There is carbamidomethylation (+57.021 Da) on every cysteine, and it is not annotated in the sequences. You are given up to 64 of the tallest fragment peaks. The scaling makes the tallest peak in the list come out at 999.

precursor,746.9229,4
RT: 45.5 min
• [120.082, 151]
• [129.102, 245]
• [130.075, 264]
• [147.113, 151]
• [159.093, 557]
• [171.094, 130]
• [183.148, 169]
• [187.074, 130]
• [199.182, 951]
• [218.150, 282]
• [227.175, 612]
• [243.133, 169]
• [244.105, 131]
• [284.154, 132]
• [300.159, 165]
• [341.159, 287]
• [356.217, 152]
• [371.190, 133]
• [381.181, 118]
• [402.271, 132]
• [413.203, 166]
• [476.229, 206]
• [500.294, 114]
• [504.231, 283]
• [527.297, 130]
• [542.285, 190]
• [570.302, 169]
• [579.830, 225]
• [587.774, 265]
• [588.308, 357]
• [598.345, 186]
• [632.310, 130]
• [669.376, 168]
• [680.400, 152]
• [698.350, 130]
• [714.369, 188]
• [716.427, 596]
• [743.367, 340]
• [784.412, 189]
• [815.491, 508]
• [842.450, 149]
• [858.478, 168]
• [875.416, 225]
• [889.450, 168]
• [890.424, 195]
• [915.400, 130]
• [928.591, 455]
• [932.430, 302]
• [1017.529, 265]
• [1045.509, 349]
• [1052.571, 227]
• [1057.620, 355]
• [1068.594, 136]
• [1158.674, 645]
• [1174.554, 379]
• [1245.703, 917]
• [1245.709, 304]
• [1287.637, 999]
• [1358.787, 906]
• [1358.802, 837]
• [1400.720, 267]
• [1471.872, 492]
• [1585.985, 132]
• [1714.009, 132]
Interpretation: LLPGWYKENGIELILSTEIVKADLAAK 99%
Mods: none | Formula: C139H226N32O40 | Error: -0.3 ppm | Backbone bonds with an ion: 15 of 26 | Protein's organism: Cucumis melo | Order not shown by the fragments: P3-K7, E8-I11, K21-D23, L24-A25
Identified fragments: 199.182 a2, 1245.703 y12, 1358.787 y13, 1158.674 y11, 227.175 b2, 716.427 y7, 159.093 W immonium, 815.491 y8, 1471.872 y14, 928.591 y9, 1057.620 y10, 341.159 int. PGW, 218.150 y2, 1400.720 b12, 129.102 y1-H2O, 579.830 y11++, 542.285 b9-H2O++, 243.133 int. IE, 858.478 b7, 356.217 int. IEL, 147.113 y1, 371.190 int. ADLA, 402.271 y4, 1714.009 y16

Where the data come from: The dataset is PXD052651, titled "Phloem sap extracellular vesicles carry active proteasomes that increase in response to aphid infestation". Sample from Cucumis melo var. momordica. Experimental condition: material: phloem sap extracellular vesicles. The protease used was trypsin. Instrument of acquisition: TripleTOF 5600.